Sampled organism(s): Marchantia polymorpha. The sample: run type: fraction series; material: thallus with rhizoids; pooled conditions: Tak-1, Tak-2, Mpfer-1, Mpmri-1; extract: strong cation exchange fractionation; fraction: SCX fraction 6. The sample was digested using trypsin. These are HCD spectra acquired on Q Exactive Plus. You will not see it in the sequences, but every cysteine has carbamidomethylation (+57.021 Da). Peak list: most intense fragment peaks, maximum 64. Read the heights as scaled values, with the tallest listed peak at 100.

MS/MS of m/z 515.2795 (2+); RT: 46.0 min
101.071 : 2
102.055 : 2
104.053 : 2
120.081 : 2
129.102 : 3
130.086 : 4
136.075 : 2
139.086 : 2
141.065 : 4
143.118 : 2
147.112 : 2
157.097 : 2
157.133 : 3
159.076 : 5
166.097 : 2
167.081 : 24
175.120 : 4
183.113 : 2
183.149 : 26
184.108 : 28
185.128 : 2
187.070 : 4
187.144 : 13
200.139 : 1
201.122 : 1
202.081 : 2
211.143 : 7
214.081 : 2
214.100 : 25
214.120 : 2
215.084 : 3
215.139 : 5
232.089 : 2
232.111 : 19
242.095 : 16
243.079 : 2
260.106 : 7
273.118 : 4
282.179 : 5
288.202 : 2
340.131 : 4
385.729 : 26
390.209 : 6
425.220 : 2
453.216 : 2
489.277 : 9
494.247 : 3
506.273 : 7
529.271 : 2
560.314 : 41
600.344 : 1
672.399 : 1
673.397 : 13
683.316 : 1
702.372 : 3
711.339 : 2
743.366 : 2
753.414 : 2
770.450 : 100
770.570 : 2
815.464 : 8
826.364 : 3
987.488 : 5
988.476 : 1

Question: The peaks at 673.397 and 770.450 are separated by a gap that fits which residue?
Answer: The gap equals 97.053 and corresponds to proline (P), which has a residue mass of 97.053.

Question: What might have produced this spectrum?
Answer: QMPIAVNTR - 0.99

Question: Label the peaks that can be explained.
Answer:
  770.450 y_7
  560.314 y_5
  385.729 y_7²⁺
  183.149 int. PI-CO
  232.111 a_2
  242.095 b_2-H2O
  673.397 y_6
  489.277 y_4
  211.143 int. PI
  260.106 b_2
  506.273 p-H2O²⁺
  390.209 y_3
  282.179 int. PIA
  175.120 y_1
  340.131 b_3-NH3
  157.133 int. IA-CO
  243.079 b_2-NH3
  101.071 a_1
  453.216 b_4-NH3
  104.053 imm(M)
  185.128 int. IA

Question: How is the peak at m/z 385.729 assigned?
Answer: The ion at m/z 385.729 is y_7²⁺, corresponding to the last 7 residues (PIAVNTR), charge 2+.